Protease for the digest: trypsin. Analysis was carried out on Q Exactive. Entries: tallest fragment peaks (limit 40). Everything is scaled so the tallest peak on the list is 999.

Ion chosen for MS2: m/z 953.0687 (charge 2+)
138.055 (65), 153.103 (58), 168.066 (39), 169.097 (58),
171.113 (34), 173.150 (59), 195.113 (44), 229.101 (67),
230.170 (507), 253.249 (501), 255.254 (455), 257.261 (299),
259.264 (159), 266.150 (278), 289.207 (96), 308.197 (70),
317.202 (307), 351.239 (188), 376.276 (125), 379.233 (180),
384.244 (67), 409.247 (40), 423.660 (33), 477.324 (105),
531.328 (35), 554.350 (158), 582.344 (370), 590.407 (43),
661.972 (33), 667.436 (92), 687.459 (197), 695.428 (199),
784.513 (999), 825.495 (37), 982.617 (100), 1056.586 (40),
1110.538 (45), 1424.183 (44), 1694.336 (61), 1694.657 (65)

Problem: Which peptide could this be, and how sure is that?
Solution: (tmt)-SPPAIPMPTPPLTK(tmt) (very strong)

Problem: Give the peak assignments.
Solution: 169.097 int. PA, 195.113 int. PP, 229.101 int. PM, 230.170 tag ion, 266.150 int. PPA, 289.207 a1, 308.197 int. PPL, 317.202 b1, 376.276 y1, 379.233 int. PPAI, 409.247 int. TPPL, 477.324 y2, 554.350 a4, 582.344 b4, 590.407 y3, 667.436 a5, 687.459 y4, 695.428 b5, 784.513 y5, 982.617 y7